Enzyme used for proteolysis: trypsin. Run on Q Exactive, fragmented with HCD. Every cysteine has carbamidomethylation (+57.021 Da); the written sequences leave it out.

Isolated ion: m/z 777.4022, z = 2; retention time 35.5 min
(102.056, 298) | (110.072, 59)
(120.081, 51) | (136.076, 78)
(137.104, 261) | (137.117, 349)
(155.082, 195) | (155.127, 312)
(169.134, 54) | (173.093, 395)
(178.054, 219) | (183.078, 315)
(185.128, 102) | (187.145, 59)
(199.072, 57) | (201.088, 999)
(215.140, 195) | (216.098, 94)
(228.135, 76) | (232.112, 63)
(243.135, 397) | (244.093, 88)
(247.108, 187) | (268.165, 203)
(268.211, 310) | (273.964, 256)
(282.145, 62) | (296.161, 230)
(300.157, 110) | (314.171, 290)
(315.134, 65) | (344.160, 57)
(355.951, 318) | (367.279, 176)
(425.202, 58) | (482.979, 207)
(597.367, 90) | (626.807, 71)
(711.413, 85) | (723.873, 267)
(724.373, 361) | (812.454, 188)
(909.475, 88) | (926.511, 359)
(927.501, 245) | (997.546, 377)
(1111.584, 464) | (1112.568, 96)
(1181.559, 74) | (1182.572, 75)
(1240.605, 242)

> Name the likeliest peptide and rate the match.
EALENANTNTEVLK[Label:13C(6)15N(2)] (confidence 0.99)

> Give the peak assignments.
102.056: a1
137.117: y1-H2O
155.127: y1
173.093: a2
183.078: b2-H2O
185.128: AL internal
201.088: b2
215.140: LE-CO internal
216.098: NT internal
243.135: LE internal
244.093: EN internal
268.211: y2
296.161: b3-H2O
314.171: b3
367.279: y3
425.202: b4-H2O
597.367: y5
711.413: y6
812.454: y7
909.475: y8-NH3
926.511: y8
997.546: y9
1111.584: y10
1240.605: y11